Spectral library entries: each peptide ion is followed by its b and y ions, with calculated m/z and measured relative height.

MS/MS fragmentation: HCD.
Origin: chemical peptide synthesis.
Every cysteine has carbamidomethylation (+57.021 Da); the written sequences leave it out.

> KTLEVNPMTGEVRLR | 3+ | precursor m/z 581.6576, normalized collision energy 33
175.119	55 <y1>;
230.150	12 <b2>;
272.190	13 <y4++>;
288.203	7 <y2>;
343.198	1 <b6++>;
343.234	2 <b3>;
365.222	2 <y6++>;
391.724	1 <b7++>;
415.746	3 <y7++>;
444.304	1 <y3>;
472.277	6 <b4>;
481.266	2 <y8++>;
507.768	1 <b9++>;
529.792	49 <y9++>;
543.373	8 <y4>;
571.345	3 <b5>;
586.814	39 <y10++>;
636.348	47 <y11++>;
650.334	3 <b12++>;
685.388	7 <b6>;
700.869	48 <y12++>;
728.385	1 <b13++>;
729.437	5 <y6>;
757.411	96 <y13++>;
807.935	100 <y14++>;
830.484	5 <y7>;
961.525	2 <y8>;
1058.578	7 <y9>;
1172.620	2 <y10>

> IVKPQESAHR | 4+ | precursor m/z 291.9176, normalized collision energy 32
156.593	10 <y2++>;
175.119	87 <y1>;
235.627	4 <y4++>;
312.178	33 <y2>;
364.178	4 <y6++>;
383.215	23 <y3>;
412.704	24 <y7++>;
470.247	71 <y4>;
476.752	5 <y8++>;
599.290	100 <y5>;
727.348	98 <y6>;
824.401	20 <y7>

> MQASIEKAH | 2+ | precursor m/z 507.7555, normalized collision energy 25
156.077	17 <y1>;
227.114	5 <y2>;
260.106	65 <b2>;
331.143	20 <b3>;
342.687	1 <y6++>;
355.209	6 <y3>;
378.206	5 <y7++>;
418.175	3 <b4>;
442.235	17 <y8++>;
484.251	13 <y4>;
531.260	1 <b5>;
597.336	11 <y5>;
660.302	1 <b6>;
684.367	32 <y6>;
755.405	100 <y7>;
788.397	1 <b7>;
859.434	10 <b8>;
883.463	7 <y8>

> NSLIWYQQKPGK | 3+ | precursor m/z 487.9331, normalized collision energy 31
147.113	26 <y1>;
202.082	42 <b2>;
204.134	11 <y2>;
215.145	7 <y4++>;
301.187	76 <y3>;
315.166	33 <b3>;
343.203	4 <y6++>;
424.735	29 <y7++>;
428.250	3 <b4>;
429.282	23 <y4>;
517.775	100 <y8++>;
557.341	34 <y5>;
574.317	54 <y9++>;
614.330	3 <b5>;
630.859	12 <y10++>;
674.375	12 <y11++>;
685.399	44 <y6>;
848.462	81 <y7>;
1034.542	32 <y8>

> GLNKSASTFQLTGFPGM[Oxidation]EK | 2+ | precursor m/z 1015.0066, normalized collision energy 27
147.113	8 <y1>;
171.113	7 <b2>;
276.155	7 <y2>;
413.251	10 <b4>;
480.212	7 <y4>;
500.283	14 <b5>;
571.320	19 <b6>;
577.265	100 <y5>;
658.352	11 <b7>;
724.333	10 <y6>;
781.355	23 <y7>;
872.932	13 <y16++>;
882.403	30 <y8>;
906.468	8 <b9>;
929.954	13 <y17++>;
986.496	11 <y18++>;
995.487	17 <y9>;
1034.526	7 <b10>;
1123.545	16 <y10>;
1147.611	12 <b11>;
1248.658	10 <b12>;
1270.614	20 <y11>;
1371.661	18 <y12>;
1452.748	44 <b14>;
1458.693	34 <y13>;
1529.730	27 <y14>;
1616.762	36 <y15>

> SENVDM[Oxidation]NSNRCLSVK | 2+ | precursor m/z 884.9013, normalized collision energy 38
147.113	60 <y1>;
217.082	100 <b2>;
246.181	21 <y2>;
331.125	86 <b3>;
333.213	25 <y3>;
430.193	12 <b4>;
539.277	8 <y9++>;
876.472	11 <y7>;
963.504	10 <y8>;
1077.547	18 <y9>;
1163.475	10 <b10>

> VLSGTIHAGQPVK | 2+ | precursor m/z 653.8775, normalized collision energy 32
147.113	30 <y1>;
213.160	44 <b2>;
246.181	4 <y2>;
300.192	7 <b3>;
343.234	41 <y3>;
368.709	16 <y7++>;
425.251	5 <y8++>;
458.261	7 <b5>;
475.775	6 <y9++>;
482.764	3 <b10++>;
504.285	19 <y10++>;
528.314	22 <y5>;
531.291	5 <b11++>;
547.801	85 <y11++>;
599.351	37 <y6>;
604.343	47 <y12++>;
708.404	7 <b7>;
736.410	68 <y7>;
779.441	7 <b8>;
836.462	2 <b9>;
849.494	18 <y8>;
950.542	9 <y9>;
964.521	37 <b10>;
1007.563	20 <y10>;
1061.574	2 <b11>;
1094.595	100 <y11>;
1160.642	9 <b12>;
1207.679	6 <y12>

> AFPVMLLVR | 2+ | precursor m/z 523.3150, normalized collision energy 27
175.119	1 <y1>;
219.113	7 <b2>;
274.187	1 <y2>;
316.166	1 <b3>;
316.202	1 <y5++>;
387.271	2 <y3>;
414.262	100 <y7++>;
415.234	1 <b4>;
487.796	2 <y8++>;
500.355	5 <y4>;
546.274	1 <b5>;
631.396	22 <y5>;
659.359	1 <b6>;
730.464	6 <y6>;
827.517	30 <y7>

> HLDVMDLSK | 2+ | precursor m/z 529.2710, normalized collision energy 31
147.113	100 <y1>;
234.145	67 <y2>;
251.150	73 <b2>;
347.229	41 <y3>;
366.177	34 <b3>;
465.246	24 <b4>;
593.296	12 <y5>;
596.286	15 <b5>;
692.365	28 <y6>;
711.313	86 <b6>;
807.392	83 <y7>;
824.397	27 <b7>;
911.429	27 <b8>;
920.476	75 <y8>

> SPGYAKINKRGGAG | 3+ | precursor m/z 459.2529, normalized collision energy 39
147.076	3 <y2>;
185.092	24 <b2>;
204.098	1 <y3>;
242.114	10 <b3>;
261.119	1 <y4>;
273.161	1 <y6++>;
330.183	7 <y7++>;
386.725	10 <y8++>;
405.177	1 <b4>;
417.220	20 <y5>;
450.772	46 <y9++>;
476.214	1 <b5>;
480.269	1 <b9++>;
486.291	50 <y10++>;
545.315	31 <y6>;
567.823	23 <y11++>;
596.333	98 <y12++>;
644.860	7 <y13++>;
659.358	100 <y7>;
772.442	92 <y8>;
900.537	28 <y9>;
971.574	21 <y10>;
1134.638	1 <y11>;
1191.659	1 <y12>

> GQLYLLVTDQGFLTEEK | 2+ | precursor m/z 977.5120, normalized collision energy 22
147.113	5 <y1>;
186.087	12 <b2>;
276.155	11 <y2>;
299.171	23 <b3>;
405.198	13 <y3>;
462.235	18 <b4>;
506.246	23 <y4>;
575.319	34 <b5>;
619.330	14 <y5>;
688.403	47 <b6>;
690.356	1 <y12++>;
746.898	2 <y13++>;
766.398	8 <y6>;
787.471	51 <b7>;
823.420	22 <y7>;
828.430	10 <y14++>;
884.972	6 <y15++>;
888.519	17 <b8>;
951.478	16 <y8>;
1003.546	6 <b9>;
1066.505	34 <y9>;
1131.604	9 <b10>;
1167.553	100 <y10>;
1188.626	4 <b11>;
1266.621	69 <y11>;
1335.694	7 <b12>;
1379.705	50 <y12>;
1448.778	8 <b13>;
1492.789	23 <y13>;
1549.826	5 <b14>;
1655.853	9 <y14>;
1678.869	2 <b15>;
1768.937	1 <y15>;
1807.911	2 <b16>

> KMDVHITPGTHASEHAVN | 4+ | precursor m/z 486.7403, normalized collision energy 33
133.061	100 <y1>;
232.129	29 <y2>;
260.143	2 <b2>;
303.166	2 <y3>;
306.152	23 <b5++>;
362.694	9 <b6++>;
373.844	1 <y11+++>;
375.170	19 <b3>;
406.541	5 <b11+++>;
413.218	28 <b7++>;
430.220	3 <b12+++>;
432.702	4 <y8++>;
440.225	5 <y4>;
459.231	3 <b13+++>;
461.744	1 <b8++>;
474.238	12 <b4>;
490.255	4 <b9++>;
490.908	9 <y14+++>;
502.245	19 <b14+++>;
511.736	1 <y10++>;
523.930	5 <y15+++>;
540.779	4 <b10++>;
547.932	39 <b15+++>;
560.263	23 <y11++>;
562.273	8 <y16+++>;
569.268	1 <y5>;
571.611	8 <b16+++>;
605.953	3 <y17+++>;
609.308	4 <b11++>;
610.786	8 <y12++>;
611.297	34 <b5>;
644.827	3 <b12++>;
656.300	6 <y6>;
667.328	2 <y13++>;
688.343	3 <b13++>;
724.381	6 <b6>;
727.337	8 <y7>;
735.858	4 <y14++>;
752.864	15 <b14++>;
821.394	4 <b15++>;
825.429	6 <b7>;
864.396	1 <y8>;
1119.518	1 <y11>

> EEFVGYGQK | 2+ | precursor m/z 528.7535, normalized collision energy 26
147.113	4 <y1>;
259.092	16 <b2>;
275.171	1 <y2>;
326.177	2 <y6++>;
332.193	13 <y3>;
399.711	8 <y7++>;
406.161	7 <b3>;
495.256	8 <y4>;
505.229	1 <b4>;
552.278	100 <y5>;
562.251	1 <b5>;
651.346	27 <y6>;
725.314	1 <b6>;
798.414	28 <y7>;
927.457	1 <y8>